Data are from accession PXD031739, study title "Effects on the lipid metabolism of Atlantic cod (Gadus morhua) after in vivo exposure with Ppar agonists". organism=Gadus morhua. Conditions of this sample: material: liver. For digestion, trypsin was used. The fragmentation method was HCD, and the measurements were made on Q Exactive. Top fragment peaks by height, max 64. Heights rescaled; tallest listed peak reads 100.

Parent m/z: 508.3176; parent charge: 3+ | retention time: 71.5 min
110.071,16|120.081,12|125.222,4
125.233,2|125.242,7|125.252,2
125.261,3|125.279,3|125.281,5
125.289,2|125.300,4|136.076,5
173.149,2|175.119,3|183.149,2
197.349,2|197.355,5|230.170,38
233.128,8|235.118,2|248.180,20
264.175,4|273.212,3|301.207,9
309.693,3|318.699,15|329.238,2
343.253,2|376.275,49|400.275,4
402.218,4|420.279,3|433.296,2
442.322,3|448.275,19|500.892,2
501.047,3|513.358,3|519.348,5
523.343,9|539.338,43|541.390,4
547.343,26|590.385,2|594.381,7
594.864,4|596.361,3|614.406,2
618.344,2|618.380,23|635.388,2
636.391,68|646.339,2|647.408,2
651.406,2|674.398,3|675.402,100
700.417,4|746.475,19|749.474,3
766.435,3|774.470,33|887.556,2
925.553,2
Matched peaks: 675.40 (b5) | 636.39 (y3) | 376.28 (y1) | 539.34 (y2) | 230.17 (whole tag) | 774.47 (b6) | 547.34 (b3) | 618.38 (b4) | 448.28 (b2) | 746.48 (a6) | 318.70 (y3(2+)) | 120.08 (imm F) | 301.21 (b1) | 519.35 (a3) | 136.08 (imm Y) | 273.21 (a1) | 420.28 (a2) | 749.47 (y4) | 590.39 (a4) | 887.56 (b7) | 647.41 (a5)
Suggested sequence: [TMT6plex]-AFVAGVLPYK[TMT6plex] [secure]
PTMs: a TMT 6/10/11-plex tag on the N-terminus and a TMT 6/10/11-plex tag on K10; Share of listed intensity explained: 74%; Cleavages seen: 9 of 9; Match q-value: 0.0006; Species: Gadus morhua; Order not fixed by the main ion series: none